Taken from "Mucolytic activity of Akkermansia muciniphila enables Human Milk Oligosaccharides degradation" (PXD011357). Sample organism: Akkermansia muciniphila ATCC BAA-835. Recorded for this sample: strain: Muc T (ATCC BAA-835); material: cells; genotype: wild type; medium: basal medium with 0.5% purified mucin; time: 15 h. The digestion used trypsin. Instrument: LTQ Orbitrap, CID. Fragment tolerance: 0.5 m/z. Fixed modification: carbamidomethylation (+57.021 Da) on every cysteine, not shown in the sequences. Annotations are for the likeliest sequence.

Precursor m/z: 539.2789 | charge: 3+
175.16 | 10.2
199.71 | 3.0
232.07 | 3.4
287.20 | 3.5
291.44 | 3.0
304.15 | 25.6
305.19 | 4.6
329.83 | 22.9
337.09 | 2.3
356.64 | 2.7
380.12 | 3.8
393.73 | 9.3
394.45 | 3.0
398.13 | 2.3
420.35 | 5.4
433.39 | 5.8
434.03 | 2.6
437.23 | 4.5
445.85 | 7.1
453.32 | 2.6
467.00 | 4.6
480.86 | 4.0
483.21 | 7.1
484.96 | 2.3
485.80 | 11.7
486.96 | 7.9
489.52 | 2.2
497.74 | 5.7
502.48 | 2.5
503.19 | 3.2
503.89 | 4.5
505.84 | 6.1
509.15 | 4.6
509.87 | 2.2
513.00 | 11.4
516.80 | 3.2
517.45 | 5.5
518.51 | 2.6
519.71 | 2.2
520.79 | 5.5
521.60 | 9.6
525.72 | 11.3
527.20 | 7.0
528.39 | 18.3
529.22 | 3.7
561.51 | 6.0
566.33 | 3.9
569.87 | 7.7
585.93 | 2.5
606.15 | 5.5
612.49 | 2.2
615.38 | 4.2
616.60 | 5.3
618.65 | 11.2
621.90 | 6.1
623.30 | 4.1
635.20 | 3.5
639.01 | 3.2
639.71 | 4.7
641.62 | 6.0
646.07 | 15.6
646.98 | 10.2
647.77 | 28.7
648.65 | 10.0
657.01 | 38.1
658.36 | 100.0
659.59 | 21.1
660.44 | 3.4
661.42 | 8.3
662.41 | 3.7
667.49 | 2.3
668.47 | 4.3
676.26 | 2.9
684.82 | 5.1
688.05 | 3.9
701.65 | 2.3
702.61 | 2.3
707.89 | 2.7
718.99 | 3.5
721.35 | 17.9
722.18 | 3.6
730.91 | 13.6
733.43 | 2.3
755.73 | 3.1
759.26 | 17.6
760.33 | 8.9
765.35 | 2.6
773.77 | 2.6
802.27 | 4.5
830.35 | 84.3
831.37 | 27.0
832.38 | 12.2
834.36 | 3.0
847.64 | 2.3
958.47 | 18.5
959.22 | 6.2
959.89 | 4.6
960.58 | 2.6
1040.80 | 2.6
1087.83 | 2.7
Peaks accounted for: 175.16 y1 +R | 304.15 y2 +E | 658.36 y5 +PKE | 329.83 y5^2 | 393.73 y6^2 +K | 485.80 y8^2 +LA | 232.07 b2 +AC | 759.26 b6 | 380.12 b6^2 | 830.35 b7 +A | 958.47 b8 +K | 528.39 b9^2 +P | 657.01 b11^2 +KE | 721.35 b12^2 +E | 647.77 b11-18^2 | 760.33 b6+i | 831.37 b7+i
Candidate sequences:
#1 ACREELAKPKEER (prob. 99%)
Chemical formula: C66H114N22O23S | Calculated mass: 1614.8148 Da | Precursor error: +0.1 ppm | Matched intensity: 52% | Bonds covered: 8 of 12 | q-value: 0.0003 | Source protein: Glutamine amidotransferase class-II (Amuc_0458, B2UNI4) | Organism: Akkermansia muciniphila | Order taken from the database: A1-C2, R3-E5, K10-E11